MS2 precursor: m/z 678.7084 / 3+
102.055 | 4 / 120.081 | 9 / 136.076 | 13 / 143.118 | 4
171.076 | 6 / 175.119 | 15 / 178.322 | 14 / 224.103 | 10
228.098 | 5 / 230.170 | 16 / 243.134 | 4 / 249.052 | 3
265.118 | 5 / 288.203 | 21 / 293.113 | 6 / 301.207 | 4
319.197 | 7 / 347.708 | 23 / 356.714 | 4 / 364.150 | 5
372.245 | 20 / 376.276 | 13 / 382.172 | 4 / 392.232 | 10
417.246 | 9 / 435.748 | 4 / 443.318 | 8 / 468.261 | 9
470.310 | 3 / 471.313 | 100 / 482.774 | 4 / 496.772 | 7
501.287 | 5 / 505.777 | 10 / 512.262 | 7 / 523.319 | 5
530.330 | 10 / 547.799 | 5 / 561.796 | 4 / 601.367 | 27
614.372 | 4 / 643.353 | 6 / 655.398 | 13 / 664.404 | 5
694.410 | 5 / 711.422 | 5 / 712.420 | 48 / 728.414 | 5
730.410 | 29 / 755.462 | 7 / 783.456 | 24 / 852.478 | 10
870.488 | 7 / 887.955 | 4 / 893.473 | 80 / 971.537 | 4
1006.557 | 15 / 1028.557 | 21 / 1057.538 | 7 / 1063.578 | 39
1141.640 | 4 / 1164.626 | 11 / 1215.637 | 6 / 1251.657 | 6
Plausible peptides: {"[+229.1629]-AAVPSGASTGIYEALELR": "secure, 99%"}
Mods: a TMT 6/10/11-plex tag on the N-terminus
Molecular formula: C87[13C]4H149N22[15N]O29
Monoisotopic mass: 2033.0996 Da
Precursor mass error: +1.8 ppm
Bond coverage: 16 of 17
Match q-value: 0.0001
Order not shown by the fragments: P4-S5
Fragment matches:
mz,ion
175.119,y1
288.203,y2
417.246,y3
530.330,y4
601.367,y5
730.410,y6
893.473,y7
1006.557,y8
1063.578,y9
1164.626,y10
1251.657,y11
301.207,b1
372.245,b2
471.313,b3
655.398,b5
712.420,b6
783.456,b7
870.488,b8
971.537,b9
1028.557,b10
1141.640,b11
694.410,b6-H2O
852.478,b8-H2O
443.318,a3
755.462,a7
243.134,internal LE
265.118,internal YE-CO
293.113,internal YE
364.150,internal YEA
102.055,imm E
136.076,imm Y
230.170,tag ion

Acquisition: Sample from Mus musculus. Recorded for this sample: strain: C57BL/6J; material: quadriceps muscle; extract: TiO2 phosphopeptide enrichment (acetyl-lysine flow-through); sex: male; mixed groups: young, aged, aged + Corylin, pooled reference. The enzyme used for digestion was trypsin. Analysis was carried out on Orbitrap Fusion Lumos.